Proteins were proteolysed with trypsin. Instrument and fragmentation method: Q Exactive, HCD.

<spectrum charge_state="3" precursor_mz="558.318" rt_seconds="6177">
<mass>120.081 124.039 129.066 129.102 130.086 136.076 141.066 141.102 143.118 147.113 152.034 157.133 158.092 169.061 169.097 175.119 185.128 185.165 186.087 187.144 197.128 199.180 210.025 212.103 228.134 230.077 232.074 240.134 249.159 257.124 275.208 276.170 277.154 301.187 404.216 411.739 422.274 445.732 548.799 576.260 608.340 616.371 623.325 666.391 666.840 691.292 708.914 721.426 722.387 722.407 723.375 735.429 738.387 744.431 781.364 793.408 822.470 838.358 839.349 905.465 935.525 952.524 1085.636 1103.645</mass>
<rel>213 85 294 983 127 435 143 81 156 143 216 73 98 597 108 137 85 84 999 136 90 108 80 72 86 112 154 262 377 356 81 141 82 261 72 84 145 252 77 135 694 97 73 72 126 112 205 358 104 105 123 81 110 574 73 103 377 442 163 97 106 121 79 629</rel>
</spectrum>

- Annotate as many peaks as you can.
  m/z 147.113: y1 +K
m/z 275.208: y2 +K
m/z 422.274: y3 +F
m/z 608.340: y5 +GE
m/z 721.426: y6 +I
m/z 822.470: y7 +T
m/z 411.739: y7 2+
m/z 1103.645: y10 +PAL
m/z 616.371: y11 2+ +K
m/z 708.914: y13 2+ +GQ
m/z 744.431: y14 2+ +A
m/z 186.087: b2 +GQ
m/z 257.124: b3 +A
m/z 738.387: b8
m/z 952.524: b10 +LT
m/z 129.102: y1-H2O
m/z 130.086: y1-NH3
m/z 1085.636: y10-H2O
m/z 735.429: y14-H2O 2+
m/z 169.061: b2-NH3
m/z 158.092: a2
m/z 129.066: int(AG)
m/z 141.102: int(PA-CO)
m/z 157.133: int(AL-CO)
m/z 169.097: int(PA)
m/z 185.128: int(AL)
m/z 276.170: int(FK)
m/z 120.081: imm(F)

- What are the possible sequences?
  GQAGQKPALTIGEFKK (confidence 99%)

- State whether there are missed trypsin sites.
  1 found, after K15.

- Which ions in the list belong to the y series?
  y1, y2, y3, y5, y6, y7, y10, y11, y13 and y14.

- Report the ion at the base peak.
  That peak, m/z 186.087, is b2: the first 2 residues (GQ), charge 1+.